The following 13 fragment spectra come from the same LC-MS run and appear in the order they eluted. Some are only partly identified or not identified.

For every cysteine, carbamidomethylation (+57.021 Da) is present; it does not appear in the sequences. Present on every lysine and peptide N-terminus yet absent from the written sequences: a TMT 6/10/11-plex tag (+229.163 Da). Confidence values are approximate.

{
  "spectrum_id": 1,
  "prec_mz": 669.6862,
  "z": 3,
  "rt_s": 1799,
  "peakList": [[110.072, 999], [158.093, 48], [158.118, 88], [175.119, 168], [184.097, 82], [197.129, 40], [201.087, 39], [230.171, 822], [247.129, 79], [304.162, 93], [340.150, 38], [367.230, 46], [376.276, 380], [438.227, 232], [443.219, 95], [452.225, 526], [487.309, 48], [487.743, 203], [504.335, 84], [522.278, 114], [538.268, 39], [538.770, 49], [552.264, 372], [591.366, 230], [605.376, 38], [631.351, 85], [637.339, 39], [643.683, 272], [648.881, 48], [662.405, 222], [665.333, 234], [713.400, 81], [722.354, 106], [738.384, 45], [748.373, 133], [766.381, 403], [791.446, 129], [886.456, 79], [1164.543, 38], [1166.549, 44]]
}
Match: YEE[+14.0157]THAELEASQK
Assignment confidence: 0.85
Other candidates: none
Modifications: methylation on E3
Bonds covered: 11 of 12
Precursor neutral mass: 2006.037 Da
Annotated peaks:
376.276,y1 +K
504.335,y2 +Q
591.366,y3 +S
662.405,y4 +A
791.446,y5 +E
522.278,b2 +YE
665.333,b3 +E[+14.0157]
766.381,b4 +T
452.225,b5++ +H
487.743,b6++ +A
552.264,b7++ +E
487.309,y2-NH3
748.373,b4-H2O
443.219,b5-H2O++
637.339,a3
738.384,a4
201.087,int(AE)
110.072,imm H
230.171,whole tag

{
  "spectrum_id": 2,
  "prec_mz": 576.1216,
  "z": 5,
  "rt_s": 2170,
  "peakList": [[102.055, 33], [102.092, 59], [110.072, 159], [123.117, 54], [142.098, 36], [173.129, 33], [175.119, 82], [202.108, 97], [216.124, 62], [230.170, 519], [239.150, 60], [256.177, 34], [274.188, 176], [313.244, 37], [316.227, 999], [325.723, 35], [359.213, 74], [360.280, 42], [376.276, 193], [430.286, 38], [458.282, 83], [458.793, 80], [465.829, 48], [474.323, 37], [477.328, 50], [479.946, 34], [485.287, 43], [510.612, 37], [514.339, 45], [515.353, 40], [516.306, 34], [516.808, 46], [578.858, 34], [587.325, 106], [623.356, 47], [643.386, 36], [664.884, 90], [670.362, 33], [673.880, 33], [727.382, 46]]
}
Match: EVEM[+15.9949]GPFKHTVDDGLDVRK picked at isotope +1
Assignment confidence: 0.85
Other candidates: EVEMGP[+15.9949]FKHTVDDGLDVRK picked at isotope +1, probability 0.10
Modifications: oxidation on M4
Bonds covered: 10 of 18
Organism: Mus musculus
Precursor neutral mass: 2875.572 Da (M+1 peak)
Annotated peaks (first sequence):
376.276,y1 +K
316.227,y3++ +VR
430.286,y5++ +LD
458.793,y6++ +G
516.306,y7++ +D
623.356,y9++ +VD
673.880,y10++ +T
359.213,b1 +E
458.282,b2 +V
587.325,b3 +E
510.612,b9+++
515.353,y2-NH3
670.362,b4-CH4SO
727.382,b5-CH4SO
256.177,int(VR)
102.055,imm E
110.072,imm H
230.170,whole tag
516.808,y7++ iso1

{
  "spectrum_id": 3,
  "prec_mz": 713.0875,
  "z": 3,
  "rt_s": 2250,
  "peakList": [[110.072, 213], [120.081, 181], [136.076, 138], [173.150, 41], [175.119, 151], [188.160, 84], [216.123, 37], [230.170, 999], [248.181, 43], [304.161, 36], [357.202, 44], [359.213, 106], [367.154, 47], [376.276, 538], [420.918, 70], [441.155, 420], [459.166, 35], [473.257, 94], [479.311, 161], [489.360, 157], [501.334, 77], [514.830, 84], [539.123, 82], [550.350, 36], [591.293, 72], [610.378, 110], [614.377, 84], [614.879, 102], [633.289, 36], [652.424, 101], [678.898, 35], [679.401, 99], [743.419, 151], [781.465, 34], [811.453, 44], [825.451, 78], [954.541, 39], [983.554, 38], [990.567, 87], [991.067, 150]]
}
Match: none found
Precursor neutral mass: 2136.241 Da

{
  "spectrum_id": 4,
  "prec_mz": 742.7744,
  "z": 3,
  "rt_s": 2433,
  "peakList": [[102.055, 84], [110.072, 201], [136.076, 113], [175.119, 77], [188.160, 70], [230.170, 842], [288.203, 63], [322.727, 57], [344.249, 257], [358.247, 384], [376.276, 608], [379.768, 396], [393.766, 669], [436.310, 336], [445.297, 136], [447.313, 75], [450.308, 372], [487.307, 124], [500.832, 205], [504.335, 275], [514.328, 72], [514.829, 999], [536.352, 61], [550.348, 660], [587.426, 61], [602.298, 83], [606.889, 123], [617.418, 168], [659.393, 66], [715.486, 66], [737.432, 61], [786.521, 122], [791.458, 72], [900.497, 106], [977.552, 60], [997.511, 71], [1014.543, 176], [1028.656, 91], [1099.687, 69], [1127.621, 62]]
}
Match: KGAAIEALND[-18.0106]GELQK
Assignment confidence: 0.75
Other candidates: KGAAIEALNDGE[-18.0106]LQK, probability 0.10
Organism: Mus musculus
Precursor neutral mass: 2225.301 Da
Annotated peaks (first sequence):
376.276,y1 +K
504.335,y2 +Q
617.418,y3 +L
900.497,y6 +D[-18.0106]GE
1014.543,y7 +N
1127.621,y8 +L
587.426,b1 +K
322.727,b2++ +G
715.486,b3 +A
358.247,b3++
786.521,b4 +A
393.766,b4++
450.308,b5++ +I
1028.656,b6 +E
514.829,b6++
1099.687,b7 +A
550.348,b7++
606.889,b8++ +L
487.307,y2-NH3
997.511,y7-NH3
102.055,imm E
230.170,whole tag

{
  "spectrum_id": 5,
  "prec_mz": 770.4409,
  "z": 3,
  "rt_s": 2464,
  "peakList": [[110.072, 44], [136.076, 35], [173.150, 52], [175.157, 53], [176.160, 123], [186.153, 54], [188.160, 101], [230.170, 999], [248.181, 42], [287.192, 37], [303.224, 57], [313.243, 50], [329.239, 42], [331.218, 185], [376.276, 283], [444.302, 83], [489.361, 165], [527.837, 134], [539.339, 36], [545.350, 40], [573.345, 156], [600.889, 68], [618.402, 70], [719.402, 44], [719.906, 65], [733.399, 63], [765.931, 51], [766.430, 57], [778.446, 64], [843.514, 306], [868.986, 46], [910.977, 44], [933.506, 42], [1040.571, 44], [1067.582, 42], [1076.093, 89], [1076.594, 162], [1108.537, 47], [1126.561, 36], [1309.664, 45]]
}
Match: TLREQGVEEHETLLLRR picked at isotope +1
Assignment confidence: 0.35
Other candidates: none
Precursor neutral mass: 2308.301 Da (M+1 peak)
Annotated peaks:
331.218,b1 +T
444.302,b2 +L
1067.582,b16++
303.224,a1
110.072,imm H
230.170,whole tag

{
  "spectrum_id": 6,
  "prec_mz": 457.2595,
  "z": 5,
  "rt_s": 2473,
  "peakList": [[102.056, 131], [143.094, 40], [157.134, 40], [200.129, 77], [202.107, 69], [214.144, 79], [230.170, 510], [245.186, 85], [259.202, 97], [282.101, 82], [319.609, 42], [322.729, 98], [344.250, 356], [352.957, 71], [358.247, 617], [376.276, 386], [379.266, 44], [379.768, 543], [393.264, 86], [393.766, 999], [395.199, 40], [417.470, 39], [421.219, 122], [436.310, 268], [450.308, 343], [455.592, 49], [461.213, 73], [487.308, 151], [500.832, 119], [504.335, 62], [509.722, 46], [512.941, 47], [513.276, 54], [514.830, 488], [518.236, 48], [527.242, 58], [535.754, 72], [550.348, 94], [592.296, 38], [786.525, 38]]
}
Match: KGAAIEALNDGELQK plus a calcium ion in place of two protons (+37.947 Da), site not determined
Assignment confidence: 0.90
Other candidates: none
Organism: Mus musculus
Precursor neutral mass: 2281.261 Da
Annotated peaks:
376.276,y1 +K
504.335,y2 +Q
421.219,y5++ +GE[+37.9469]L
535.754,y7++ +ND
592.296,y8++ +L
322.729,b2++ +KG
358.247,b3++ +A
786.525,b4 +A
393.766,b4++
450.308,b5++ +I
514.830,b6++ +E
550.348,b7++ +A
487.308,y2-NH3
527.242,y7-NH3++
102.056,imm E
230.170,whole tag

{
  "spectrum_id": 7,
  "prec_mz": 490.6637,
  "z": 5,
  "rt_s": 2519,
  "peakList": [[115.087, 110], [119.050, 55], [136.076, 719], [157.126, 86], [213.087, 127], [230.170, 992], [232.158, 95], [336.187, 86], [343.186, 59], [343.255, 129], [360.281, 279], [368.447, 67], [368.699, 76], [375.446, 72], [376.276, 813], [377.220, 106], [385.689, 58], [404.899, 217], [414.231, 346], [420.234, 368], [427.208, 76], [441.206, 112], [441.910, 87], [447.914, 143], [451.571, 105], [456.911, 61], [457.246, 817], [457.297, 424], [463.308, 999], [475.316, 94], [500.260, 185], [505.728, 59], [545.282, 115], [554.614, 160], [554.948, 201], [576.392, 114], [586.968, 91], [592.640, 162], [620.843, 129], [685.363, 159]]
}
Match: LNYKPQEEYPDLSK with a calcium ion in place of two protons (+37.947 Da); the site is not settled
Assignment confidence: 0.40
Other candidates: none
Precursor neutral mass: 2448.282 Da
Annotated peaks:
376.276,y1 +K
463.308,y2 +S
232.158,y2++
576.392,y3 +L
343.255,b1 +L
457.297,b2 +N
685.363,b7++
136.076,imm Y
230.170,whole tag

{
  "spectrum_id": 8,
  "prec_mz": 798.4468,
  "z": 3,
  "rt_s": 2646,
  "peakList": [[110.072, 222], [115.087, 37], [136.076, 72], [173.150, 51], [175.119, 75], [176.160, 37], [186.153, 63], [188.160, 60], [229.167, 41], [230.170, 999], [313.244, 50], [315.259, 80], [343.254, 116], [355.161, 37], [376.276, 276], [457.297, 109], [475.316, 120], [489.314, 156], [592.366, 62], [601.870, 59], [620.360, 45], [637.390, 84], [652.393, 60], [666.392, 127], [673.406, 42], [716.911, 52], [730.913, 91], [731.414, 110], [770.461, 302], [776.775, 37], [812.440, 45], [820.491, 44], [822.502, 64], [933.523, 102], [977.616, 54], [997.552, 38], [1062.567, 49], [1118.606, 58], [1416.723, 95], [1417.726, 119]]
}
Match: LNYKPQEEYPD[-18.0106]LSK
Assignment confidence: 0.70
Other candidates: LNYKPQEEYPDLS[-18.0106]K, probability 0.20
Organism: Mus musculus
Precursor neutral mass: 2392.319 Da
Annotated peaks (first sequence):
376.276,y1 +K
673.406,y4 +D[-18.0106]LS
770.461,y5 +P
933.523,y6 +Y
1062.567,y7 +E
1416.723,y10 +PQE
343.254,b1 +L
457.297,b2 +N
620.360,b3 +Y
977.616,b4 +K
489.314,b4++
601.870,b6++ +PQ
666.392,b7++ +E
730.913,b8++ +E
812.440,b9++ +Y
315.259,a1
592.366,a3
355.161,int(PQE)
136.076,imm Y
230.170,whole tag
731.414,b8++ iso1
1417.726,y10 iso1

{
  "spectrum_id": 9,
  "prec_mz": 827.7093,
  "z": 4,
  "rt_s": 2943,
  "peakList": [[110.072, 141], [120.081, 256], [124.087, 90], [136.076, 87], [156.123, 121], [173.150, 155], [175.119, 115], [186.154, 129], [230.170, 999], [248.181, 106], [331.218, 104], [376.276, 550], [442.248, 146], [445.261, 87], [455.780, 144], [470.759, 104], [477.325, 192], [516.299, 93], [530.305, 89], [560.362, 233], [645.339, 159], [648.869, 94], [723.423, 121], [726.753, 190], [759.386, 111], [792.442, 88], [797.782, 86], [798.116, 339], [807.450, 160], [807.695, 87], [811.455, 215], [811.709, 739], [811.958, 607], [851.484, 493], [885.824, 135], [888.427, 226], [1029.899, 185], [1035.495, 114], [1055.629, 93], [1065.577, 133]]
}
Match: TNAENEFVTIKKDVDGAYM[+15.9949]TK picked at isotope +1
Assignment confidence: 0.99
Other candidates: none
Modifications: oxidation on M19
Bonds covered: 11 of 20
Organism: Homo sapiens
Precursor neutral mass: 3306.808 Da (M+1 peak)
Annotated peaks:
376.276,y1 +K
477.325,y2 +T
331.218,b1 +T
445.261,b2 +N
516.299,b3 +A
645.339,b4 +E
759.386,b5 +N
888.427,b6 +E
1035.495,b7 +F
726.753,b13+++
798.116,b15+++ +VD
560.362,y3-CH4SO
723.423,y4-CH4SO
851.484,y6-CH4SO
1065.577,y8-CH4SO
811.455,prec-CH4SO++++
120.081,imm F
136.076,imm Y
230.170,whole tag
811.709,prec-CH4SO++++ iso1
811.958,prec-CH4SO++++ iso2

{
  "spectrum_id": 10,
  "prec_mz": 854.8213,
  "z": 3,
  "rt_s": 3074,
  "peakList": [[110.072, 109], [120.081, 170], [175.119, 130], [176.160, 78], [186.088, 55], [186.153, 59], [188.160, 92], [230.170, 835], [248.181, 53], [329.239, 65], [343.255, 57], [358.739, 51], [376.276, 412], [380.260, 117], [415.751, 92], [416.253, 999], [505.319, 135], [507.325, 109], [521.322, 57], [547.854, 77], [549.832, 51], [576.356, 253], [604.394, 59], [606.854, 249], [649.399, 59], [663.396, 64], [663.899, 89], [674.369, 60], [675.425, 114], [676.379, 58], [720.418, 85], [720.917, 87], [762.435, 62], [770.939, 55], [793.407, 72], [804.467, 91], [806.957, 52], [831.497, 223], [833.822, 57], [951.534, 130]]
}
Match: no peptide assigned
Precursor neutral mass: 2561.442 Da

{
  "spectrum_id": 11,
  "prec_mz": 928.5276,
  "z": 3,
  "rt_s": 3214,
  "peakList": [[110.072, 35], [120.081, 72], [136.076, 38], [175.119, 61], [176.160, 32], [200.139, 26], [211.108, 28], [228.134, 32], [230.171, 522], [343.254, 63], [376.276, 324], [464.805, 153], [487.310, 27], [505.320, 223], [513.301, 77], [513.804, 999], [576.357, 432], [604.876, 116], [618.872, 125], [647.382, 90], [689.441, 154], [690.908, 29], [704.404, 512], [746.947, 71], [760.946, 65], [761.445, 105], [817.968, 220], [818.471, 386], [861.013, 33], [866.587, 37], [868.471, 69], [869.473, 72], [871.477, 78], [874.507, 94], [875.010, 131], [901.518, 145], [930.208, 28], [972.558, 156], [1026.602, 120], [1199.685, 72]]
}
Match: LNKD[-18.0106]DPIGNINLAM[+15.9949]EIAEK
Assignment confidence: 0.45
Other candidates: LNKDD[-18.0106]PIGNINLAM[+15.9949]EIAEK, probability 0.45
Organism: Mus musculus
Precursor neutral mass: 2782.561 Da
Annotated peaks (first sequence):
376.276,y1 +K
505.320,y2 +E
576.357,y3 +A
689.441,y4 +I
343.254,b1 +L
1026.602,b5
513.804,b5++
618.872,b7++ +PI
647.382,b8++ +G
704.404,b9++ +N
760.946,b10++ +I
817.968,b11++ +N
874.507,b12++ +L
487.310,y2-H2O
972.558,y7-CH4SO
1199.685,y9-CH4SO
901.518,b13-NH3++
200.139,int(NI-CO)
228.134,int(NI)
230.171,whole tag
761.445,b10++ iso1
818.471,b11++ iso1
875.010,b12++ iso1

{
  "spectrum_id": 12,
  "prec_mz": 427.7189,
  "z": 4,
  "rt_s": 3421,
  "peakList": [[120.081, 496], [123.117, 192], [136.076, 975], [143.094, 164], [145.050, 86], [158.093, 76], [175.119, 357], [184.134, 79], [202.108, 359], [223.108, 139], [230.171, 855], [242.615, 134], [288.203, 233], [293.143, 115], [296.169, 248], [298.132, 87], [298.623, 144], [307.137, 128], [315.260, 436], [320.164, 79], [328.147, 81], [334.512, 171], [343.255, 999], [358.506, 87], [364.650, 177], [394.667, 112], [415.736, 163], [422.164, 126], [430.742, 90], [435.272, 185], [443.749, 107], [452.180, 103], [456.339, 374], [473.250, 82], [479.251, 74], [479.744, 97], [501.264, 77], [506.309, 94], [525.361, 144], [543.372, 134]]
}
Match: LLSYVDDEAFIR + a calcium ion in place of two protons (+37.947 Da) (site open)
Assignment confidence: 0.90
Other candidates: none
Precursor neutral mass: 1706.846 Da
Annotated peaks:
175.119,y1 +R
288.203,y2 +I
435.272,y3 +F
506.309,y4 +A
394.667,y6++ +DE[+37.9469]
452.180,y7++ +D
343.255,b1 +L
456.339,b2 +L
543.372,b3 +S
158.093,y1-NH3
328.147,y5-H2O++
525.361,b3-H2O
315.260,a1
120.081,imm F
136.076,imm Y
230.171,whole tag

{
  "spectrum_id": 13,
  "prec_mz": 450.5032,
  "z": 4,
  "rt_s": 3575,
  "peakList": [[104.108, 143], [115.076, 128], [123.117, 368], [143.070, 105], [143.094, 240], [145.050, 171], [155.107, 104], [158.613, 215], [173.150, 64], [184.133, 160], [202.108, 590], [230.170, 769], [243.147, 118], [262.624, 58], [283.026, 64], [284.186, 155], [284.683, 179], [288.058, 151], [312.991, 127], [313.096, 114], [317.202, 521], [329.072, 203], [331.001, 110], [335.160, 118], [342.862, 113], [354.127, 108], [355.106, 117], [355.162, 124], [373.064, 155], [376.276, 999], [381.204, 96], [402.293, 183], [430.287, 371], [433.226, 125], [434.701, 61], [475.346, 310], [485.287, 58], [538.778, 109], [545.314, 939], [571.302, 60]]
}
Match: SLDLDSIIAEVK with a calcium ion in place of two protons (+37.947 Da); the site is not settled
Assignment confidence: 0.90
Other candidates: none
Precursor neutral mass: 1797.984 Da
Annotated peaks:
376.276,y1 +K
475.346,y2 +V
571.302,y8++
317.202,b1 +S
430.287,b2 +L
545.314,b3 +D
402.293,a2
230.170,whole tag

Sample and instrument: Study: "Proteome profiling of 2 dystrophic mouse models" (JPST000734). The sample was sourced from Mus musculus. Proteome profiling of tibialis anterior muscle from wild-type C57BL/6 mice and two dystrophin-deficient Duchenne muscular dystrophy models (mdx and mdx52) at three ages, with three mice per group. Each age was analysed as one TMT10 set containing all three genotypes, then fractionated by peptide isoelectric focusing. Conditions of this sample: strain: C57BL/6 background; material: tibialis anterior muscle; health: mixed: healthy and Duchenne muscular dystrophy models; time: 16 weeks of age; multiplexed genotypes: wild type, mdx, mdx52 (3 mice each); fraction: IEF fraction 69. Proteolysis was carried out with trypsin. The instrument was Q Exactive, and the fragmentation method was HCD.